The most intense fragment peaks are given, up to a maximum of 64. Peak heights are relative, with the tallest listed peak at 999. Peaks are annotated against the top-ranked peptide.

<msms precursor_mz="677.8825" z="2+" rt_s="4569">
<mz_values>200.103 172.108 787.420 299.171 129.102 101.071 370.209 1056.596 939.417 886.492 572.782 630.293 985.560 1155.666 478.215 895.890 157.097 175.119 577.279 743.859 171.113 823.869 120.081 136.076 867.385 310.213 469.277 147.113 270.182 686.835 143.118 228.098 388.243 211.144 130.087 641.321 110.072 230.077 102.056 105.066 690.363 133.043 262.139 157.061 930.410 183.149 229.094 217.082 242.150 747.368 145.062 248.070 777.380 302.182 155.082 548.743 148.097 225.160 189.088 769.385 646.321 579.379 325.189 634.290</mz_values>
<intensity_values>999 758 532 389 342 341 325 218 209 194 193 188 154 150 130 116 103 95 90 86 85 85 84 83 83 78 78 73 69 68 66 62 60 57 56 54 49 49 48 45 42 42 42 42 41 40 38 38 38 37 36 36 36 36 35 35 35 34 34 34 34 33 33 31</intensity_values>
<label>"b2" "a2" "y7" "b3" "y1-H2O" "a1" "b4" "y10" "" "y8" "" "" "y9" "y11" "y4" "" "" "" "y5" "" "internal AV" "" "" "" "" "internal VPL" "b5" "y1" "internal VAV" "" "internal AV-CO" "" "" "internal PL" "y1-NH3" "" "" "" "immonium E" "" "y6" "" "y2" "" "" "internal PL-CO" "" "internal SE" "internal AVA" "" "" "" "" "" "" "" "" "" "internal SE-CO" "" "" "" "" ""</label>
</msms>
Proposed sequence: [Carbamidomethyl]-AAVAVVPLVSEDK
Match confidence: 0.70
Close rivals: something else 0.30
Precursor neutral mass: 1353.750 Da

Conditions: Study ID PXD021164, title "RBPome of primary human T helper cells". This one is from Homo sapiens. enzyme=trypsin. The peptide ions were fragmented by HCD; the mass spectrometer was Q Exactive HF.